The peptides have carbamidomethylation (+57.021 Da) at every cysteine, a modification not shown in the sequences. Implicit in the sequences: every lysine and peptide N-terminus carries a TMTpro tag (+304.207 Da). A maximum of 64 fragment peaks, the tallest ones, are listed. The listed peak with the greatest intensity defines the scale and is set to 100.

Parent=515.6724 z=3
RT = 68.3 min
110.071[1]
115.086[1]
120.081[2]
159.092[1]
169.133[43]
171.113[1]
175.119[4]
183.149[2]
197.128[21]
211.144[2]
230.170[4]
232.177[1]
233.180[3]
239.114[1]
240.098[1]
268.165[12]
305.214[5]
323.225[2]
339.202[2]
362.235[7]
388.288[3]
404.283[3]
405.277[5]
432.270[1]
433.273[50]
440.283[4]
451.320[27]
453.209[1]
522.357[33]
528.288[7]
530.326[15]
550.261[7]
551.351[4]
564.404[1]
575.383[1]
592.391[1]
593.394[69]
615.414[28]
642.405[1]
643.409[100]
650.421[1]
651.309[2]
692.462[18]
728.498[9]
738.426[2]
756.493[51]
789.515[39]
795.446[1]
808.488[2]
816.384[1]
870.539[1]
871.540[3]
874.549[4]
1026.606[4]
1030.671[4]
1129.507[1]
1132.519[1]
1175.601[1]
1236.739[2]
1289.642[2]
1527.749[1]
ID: GAPIIPVAAK (99%)
Modified residues: only the fixed ones
Chemical formula: C60[13C]14H127N13[15N]4O17
Theoretical neutral mass: 1543.9947 Da
Precursor mass error: +0.4 ppm
Matched intensity: 86%
Bond coverage: 9 of 9
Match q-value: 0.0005
Observed mass: 1543.995 Da
Residues the ladder does not order: none
Fragment matches:
643.41: b4
593.39: y3
756.49: b5
433.27: b2
169.13: internal PV-CO
789.52: y5
522.36: y2
615.41: a4
451.32: y1
197.13: internal PV
692.46: y4
530.33: b3
268.17: internal PVA
728.50: a5
362.24: b1
305.21: whole tag
405.28: a2
183.15: internal PI-CO
339.20: internal PVAA
211.14: internal PI
575.38: y3-H2O
171.11: internal VA
592.39: y9^2+

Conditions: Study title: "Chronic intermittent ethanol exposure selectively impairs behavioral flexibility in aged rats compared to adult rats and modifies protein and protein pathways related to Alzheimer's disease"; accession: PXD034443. Species: Rattus norvegicus. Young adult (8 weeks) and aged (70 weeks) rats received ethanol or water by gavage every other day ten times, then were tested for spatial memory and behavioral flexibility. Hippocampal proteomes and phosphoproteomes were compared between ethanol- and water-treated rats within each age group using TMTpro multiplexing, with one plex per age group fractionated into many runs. Conditions of this sample: material: hippocampus; time: aged (70 weeks old at start); tmt mix: ethanol gavage and water gavage rats; fraction: 5. Proteolytic enzyme: trypsin. Instrument: Q Exactive HF.